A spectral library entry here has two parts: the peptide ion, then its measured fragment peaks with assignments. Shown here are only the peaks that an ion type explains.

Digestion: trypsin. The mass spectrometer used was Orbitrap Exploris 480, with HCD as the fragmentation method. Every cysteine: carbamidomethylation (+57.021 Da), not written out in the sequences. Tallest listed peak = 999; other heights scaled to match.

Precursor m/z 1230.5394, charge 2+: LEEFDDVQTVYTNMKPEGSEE
120.081 35 imm(F)
215.138 97 a2
243.133 251 b2
259.090 61 y2-18
372.176 228 b3
374.134 43 int EFD-18
378.129 62 int FDD
379.160 36 int YTN
392.143 44 int EFD
491.250 42 a4
507.171 80 int EFDD
510.199 58 int YTNM
519.244 57 b4
521.187 36 int EEFD
629.244 44 y6-18
634.269 97 b5
647.251 675 y6
731.288 99 b6-18
749.295 214 b6
775.345 280 y7
820.373 94 a7
830.356 78 b7-18
848.367 240 b7
906.385 133 y8
958.419 36 b8-18
976.425 100 b8
1020.430 220 y9
1059.461 124 b9-18
1077.472 111 b9
1121.477 410 y10
1158.529 109 b10-18
1176.539 66 b10
1266.531 64 y11-18
1284.539 999 y11
1383.610 278 y12
1484.653 459 y13
1595.690 161 y14-17
1612.717 367 y14
1711.783 93 y15
1826.811 77 y16
1941.835 80 y17
Confidence: 99%

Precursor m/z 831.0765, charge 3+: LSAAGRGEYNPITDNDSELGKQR
136.075 50 imm(Y)
173.128 44 a2
175.118 87 y1
183.149 158 int PI-28
201.123 79 b2
211.144 38 int PI
254.149 52 b3-18
301.191 26 y5^2
303.177 79 y2
312.191 44 int PIT
409.229 107 y7^2
427.217 34 int PITD
431.272 28 y3
446.150 27 int TDND
466.740 38 y8^2
488.296 137 y4
501.243 62 b10-18^2
501.737 73 b10-17^2
510.247 359 b10^2
515.252 25 y9-17^2
523.763 121 y9^2
549.768 32 b11-18^2
550.264 71 b11-17^2
558.774 326 b11^2
581.276 49 y10^2
615.318 46 b12^2
623.293 25 y11-17^2
631.800 155 y11^2
656.286 24 int PITDND
657.327 30 b13-17^2
665.840 84 b13^2
727.863 38 y13-18^2
728.360 75 y13-17^2
730.423 58 y6
736.869 287 y13^2
742.384 58 b8
793.385 26 y22^3
817.452 185 y7
825.406 328 precursor-17^3
905.444 116 b9
932.476 118 y8
991.491 28 a10
1002.464 63 b19^2
1019.488 999 b10
1046.521 161 y9
1110.538 32 y20^2
1144.530 42 y10-17
1146.054 61 y21^2
1161.547 270 y10
1181.058 29 y22-17^2
1189.558 51 y22^2
1201.632 32 a12
1229.626 146 b12
1244.586 51 y11-18
1245.572 157 y11-17
1262.595 887 y11
1330.670 28 b13
1375.677 47 y12
1445.708 45 b14
1472.726 52 y13
Confidence: 99%

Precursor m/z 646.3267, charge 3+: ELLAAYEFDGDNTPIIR
102.055 150 a1
120.081 644 imm(F)
136.076 393 imm(Y)
157.133 58 int LA-28
173.056 48 int DG
175.119 280 y1
183.149 60 int PI-28
185.128 104 int LA
199.180 61 int LL-28
207.113 132 int AY-28
211.145 47 int PI
215.139 408 a2
216.099 57 int NT
225.123 74 b2-18
227.175 52 int LL
235.107 160 int AY
243.134 396 b2
249.673 203 y4^2
256.165 78 int LAA
263.103 105 int FD
265.117 101 int YE-28
271.177 44 y2-17
288.085 46 int DGD
288.202 128 y2
293.113 213 int YE
306.144 65 int AAY
338.207 289 b3-18
348.212 52 y6-18^2
356.218 105 b3
364.150 95 int AYE
401.286 72 y3
409.246 207 b4-18
427.256 92 b4
480.278 103 b5-18
481.311 50 y4-17
498.343 999 y4
565.286 61 y10-18^2
599.387 191 y5
643.348 39 b6-18
661.353 73 b6
695.423 71 y6-18
711.344 41 y12-18^2
713.430 281 y6
790.402 69 b7
810.439 35 y7-18
828.461 102 y7
867.463 69 y8-18
868.458 101 y8-17
885.477 314 y8
982.491 133 y9-18
1000.502 310 y9
1129.568 101 y10-18
1130.555 120 y10-17
1147.574 169 y10
1259.600 65 y11-17
1276.624 53 y11
Confidence: 99%

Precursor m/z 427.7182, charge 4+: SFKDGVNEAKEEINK
101.107 32 imm(K)
102.055 195 imm(E)
120.081 303 imm(F)
129.102 999 y1-18
130.086 108 y1-17
147.113 225 y1
200.140 58 int AK
207.112 569 a2
216.098 68 int NE-28
235.107 73 b2
244.093 87 int NE
244.129 102 y2-17
261.155 212 y2
272.124 29 int DGV
276.169 32 int FK
301.149 31 int KDG
315.130 29 int NEA
374.239 74 y3
400.220 42 int KDGV
416.232 182 y7^2
460.217 27 b4-18
471.746 148 y8-18^2
480.755 62 y8^2
491.921 80 y13^3
503.278 71 y4
517.241 33 b5-18
529.262 148 y9-17^2
535.251 208 b5
537.774 202 y9^2
540.946 57 y14^3
607.306 30 y11-17^2
615.305 26 y5-17
615.821 42 y11^2
616.321 47 y11^2 M+1
632.326 182 y5
634.323 84 b6
664.822 52 y12-17^2
665.319 55 y12-17^2 M+1
673.331 121 y12^2
737.379 31 y13^2
760.414 85 y6
831.454 83 y7
Confidence: 99%

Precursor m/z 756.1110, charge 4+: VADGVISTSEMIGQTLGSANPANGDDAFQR
102.055 102 imm(E)
104.053 244 imm(M)
120.081 128 imm(F)
143.118 268 a2
171.112 256 b2
175.118 156 y1
283.141 99 int ANP
287.135 106 int GQT
343.160 225 b4
414.236 146 a5
442.232 287 b5
450.248 114 y3
521.284 169 y4
537.230 121 y10-17^2
545.748 469 y10^2
555.315 223 b6
636.309 222 y5
751.336 121 y6
808.352 422 y7
922.392 999 y8
941.458 177 b10-18
959.465 230 b10
993.443 147 y9
1073.474 183 y10-17
1090.494 971 b11
1203.583 101 b12
Confidence: 99%